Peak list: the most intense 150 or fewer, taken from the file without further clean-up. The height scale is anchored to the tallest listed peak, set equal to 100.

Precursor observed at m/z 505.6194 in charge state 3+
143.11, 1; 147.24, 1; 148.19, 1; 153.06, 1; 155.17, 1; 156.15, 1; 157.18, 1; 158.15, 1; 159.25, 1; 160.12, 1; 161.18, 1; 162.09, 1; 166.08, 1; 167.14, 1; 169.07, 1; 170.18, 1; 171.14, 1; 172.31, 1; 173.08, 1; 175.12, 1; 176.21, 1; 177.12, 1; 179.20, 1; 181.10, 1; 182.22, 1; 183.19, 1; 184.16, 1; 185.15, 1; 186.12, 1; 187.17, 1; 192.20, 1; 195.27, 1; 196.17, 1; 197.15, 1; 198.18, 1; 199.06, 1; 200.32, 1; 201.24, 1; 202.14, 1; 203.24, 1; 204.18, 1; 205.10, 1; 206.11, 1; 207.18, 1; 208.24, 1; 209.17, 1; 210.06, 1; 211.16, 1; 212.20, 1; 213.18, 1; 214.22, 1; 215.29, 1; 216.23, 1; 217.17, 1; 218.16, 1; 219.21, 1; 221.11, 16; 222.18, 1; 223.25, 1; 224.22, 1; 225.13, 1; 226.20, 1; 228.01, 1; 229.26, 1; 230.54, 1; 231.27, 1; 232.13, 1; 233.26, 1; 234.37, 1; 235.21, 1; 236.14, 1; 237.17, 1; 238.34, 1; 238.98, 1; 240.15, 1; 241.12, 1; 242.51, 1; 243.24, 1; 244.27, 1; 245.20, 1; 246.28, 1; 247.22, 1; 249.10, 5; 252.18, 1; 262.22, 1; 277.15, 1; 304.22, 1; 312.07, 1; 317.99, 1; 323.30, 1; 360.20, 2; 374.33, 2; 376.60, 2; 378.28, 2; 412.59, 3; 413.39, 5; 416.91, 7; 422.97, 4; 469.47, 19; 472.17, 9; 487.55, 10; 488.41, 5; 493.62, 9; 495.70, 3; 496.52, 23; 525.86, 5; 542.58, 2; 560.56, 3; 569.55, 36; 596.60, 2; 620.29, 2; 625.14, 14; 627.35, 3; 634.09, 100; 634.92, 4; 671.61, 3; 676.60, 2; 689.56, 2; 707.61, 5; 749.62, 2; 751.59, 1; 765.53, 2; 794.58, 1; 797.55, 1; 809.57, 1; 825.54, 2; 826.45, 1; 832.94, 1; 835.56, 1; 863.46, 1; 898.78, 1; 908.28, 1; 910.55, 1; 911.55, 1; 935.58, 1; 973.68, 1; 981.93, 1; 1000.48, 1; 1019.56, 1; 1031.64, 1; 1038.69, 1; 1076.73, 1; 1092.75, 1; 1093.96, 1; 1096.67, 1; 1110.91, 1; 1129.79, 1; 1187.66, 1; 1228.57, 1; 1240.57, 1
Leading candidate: TFESIGKPLPNRR
Match confidence: high, 99%
Monoisotopic mass: 1513.8365 Da; Precursor error: -0.1 ppm; Bond coverage: 6 of 12; Stretches of unproven order: G6-L9, P10-R13
Annotation: 221.11 [a2], 249.10 [b2], 422.97 [y11³⁺], 469.47 [y8²⁺], 472.17 [y12³⁺], 487.55 [b9²⁺], 525.86 [y9²⁺], 569.55 [y10²⁺], 625.14 [y11-H2O²⁺], 634.09 [y11²⁺], 707.61 [y12²⁺]

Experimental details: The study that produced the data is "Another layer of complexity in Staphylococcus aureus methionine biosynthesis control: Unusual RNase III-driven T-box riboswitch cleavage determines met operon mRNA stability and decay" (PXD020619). Taxonomy: Staphylococcus aureus subsp. aureus str. Newman. Recorded for this sample: strain: Newman; material: cells; medium: chemically defined medium without methionine; treatment: methionine addition after methionine deprivation; dose: 10 mM methionine. Cleaved with trypsin. The fragment scans are low resolution (about ±0.5 m/z).